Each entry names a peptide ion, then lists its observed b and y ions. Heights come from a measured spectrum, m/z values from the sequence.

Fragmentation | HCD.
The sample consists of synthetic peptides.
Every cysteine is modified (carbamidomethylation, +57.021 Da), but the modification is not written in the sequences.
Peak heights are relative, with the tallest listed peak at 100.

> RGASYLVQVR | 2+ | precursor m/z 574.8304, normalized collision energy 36
175.1190 ... 100% = y1+, 214.1299 ... 2% = b2+, 274.1874 ... 10% = y2+, 285.1670 ... 1% = b3+, 324.6768 ... 7% = b6++, 372.1990 ... 4% = b4+,
374.2110 ... 12% = b7++, 402.2459 ... 9% = y3+, 487.7745 ... 1% = b9++, 501.3144 ... 14% = y4+, 535.2623 ... 31% = b5+, 614.3984 ... 18% = y5+,
648.3464 ... 83% = b6+, 747.4148 ... 66% = b7+, 777.4617 ... 15% = y6+, 864.4938 ... 20% = y7+, 875.4734 ... 54% = b8+, 935.5309 ... 20% = y8+,
974.5418 ... 19% = b9+, 992.5524 ... 69% = y9+

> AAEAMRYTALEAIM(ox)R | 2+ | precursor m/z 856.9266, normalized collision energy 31
143.0815 ... 24% = b2+, 175.1190 ... 100% = y1+, 272.1241 ... 45% = b3+, 322.1544 ... 10% = y2+, 343.1612 ... 32% = b4+, 474.2017 ... 9% = b5+,
506.2755 ... 45% = y4+, 539.7711 ... 8% = b10++, 604.2924 ... 26% = b11++, 620.3293 ... 7% = y10++, 630.3028 ... 32% = b6+, 635.3181 ... 7% = y5+,
639.8110 ... 18% = b12++, 721.3682 ... 65% = y12++, 819.4393 ... 19% = y7+, 894.4138 ... 9% = b8+, 920.4870 ... 14% = y8+, 965.4509 ... 24% = b9+,
1078.5350 ... 17% = b10+, 1083.5503 ... 21% = y9+, 1207.5776 ... 69% = b11+, 1278.6147 ... 47% = b12+, 1391.6987 ... 33% = b13+, 1538.7341 ... 9% = b14+

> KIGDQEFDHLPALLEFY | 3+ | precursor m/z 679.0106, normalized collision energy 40
182.0812 ... 100% = y1+, 242.1863 ... 6% = b2+, 299.2078 ... 2% = b3+, 329.1496 ... 49% = y2+, 414.2347 ... 8% = b4+, 535.7487 ... 73% = b9++,
542.2933 ... 1% = b5+, 592.2908 ... 50% = b10++, 640.8171 ... 19% = b11++, 671.3359 ... 4% = b6+, 676.3357 ... 65% = b12++, 732.8777 ... 20% = b13++,
789.4197 ... 4% = b14++, 818.4043 ... 4% = b7+, 853.9410 ... 1% = b15++, 933.4312 ... 22% = b8+, 1070.4901 ... 19% = b9+, 1183.5742 ... 32% = b10+

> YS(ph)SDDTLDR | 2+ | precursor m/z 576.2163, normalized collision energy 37
175.1190 ... 92% = y1+, 290.1459 ... 18% = y2+, 331.0690 ... 6% = b2+, 403.2299 ... 25% = y3+, 504.2776 ... 100% = y4+, 619.3046 ... 79% = y5+,
734.3315 ... 44% = y6+, 821.3635 ... 36% = y7+, 988.3619 ... 3% = y8+

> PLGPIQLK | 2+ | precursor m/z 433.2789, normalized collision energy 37
147.1128 ... 61% = y1+, 211.1441 ... 63% = b2+, 260.1969 ... 38% = y2+, 268.1656 ... 95% = b3+, 299.6998 ... 7% = y5++, 365.2183 ... 11% = b4+,
388.2554 ... 55% = y3+, 478.3024 ... 24% = b5+, 501.3395 ... 12% = y4+, 598.3923 ... 29% = y5+, 606.3610 ... 8% = b6+, 655.4138 ... 100% = y6+,
768.4978 ... 44% = y7+

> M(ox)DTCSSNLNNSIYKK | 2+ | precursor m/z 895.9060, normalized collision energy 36
147.1128 ... 14% = y1+, 263.0696 ... 100% = b2+, 275.2078 ... 29% = y2+, 364.1173 ... 29% = b3+, 438.2711 ... 39% = y3+, 551.3552 ... 9% = y4+,
638.3872 ... 19% = y5+, 752.4301 ... 10% = y6+, 866.4730 ... 20% = y7+, 979.5571 ... 16% = y8+, 1093.6000 ... 12% = y9+, 1180.6321 ... 14% = y10+,
1267.6641 ... 19% = y11+, 1427.6947 ... 15% = y12+

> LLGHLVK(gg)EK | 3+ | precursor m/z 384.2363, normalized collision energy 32
147.1128 ... 13% = y1+, 227.1754 ... 3% = b2+, 276.1554 ... 12% = y2+, 421.2558 ... 22% = b4+, 434.2560 ... 85% = y6++, 462.7667 ... 50% = y7++,
518.2933 ... 74% = y3+, 519.3087 ... 43% = y8++, 534.3398 ... 2% = b5+, 617.3617 ... 91% = y4+, 633.4083 ... 1% = b6+, 730.4457 ... 100% = y5+,
867.5047 ... 7% = y6+, 924.5261 ... 6% = y7+

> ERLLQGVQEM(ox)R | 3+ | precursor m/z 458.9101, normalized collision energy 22
175.1190 ... 2% = y1+, 286.1510 ... 1% = b2+, 290.1314 ... 13% = y4++, 320.6925 ... 7% = b5++, 322.1544 ... 6% = y2+, 339.6656 ... 5% = y5++,
349.2032 ... 16% = b6++, 368.1763 ... 3% = y6++, 398.7374 ... 13% = b7++, 399.2350 ... 8% = b3+, 432.2056 ... 3% = y7++, 451.1969 ... 24% = y3+,
462.7667 ... 2% = b8++, 512.3191 ... 15% = b4+, 527.2880 ... 1% = b9++, 579.2555 ... 100% = y4+, 640.3777 ... 13% = b5+, 678.3239 ... 4% = y5+,
697.3992 ... 55% = b6+, 735.3454 ... 20% = y6+, 796.4676 ... 12% = b7+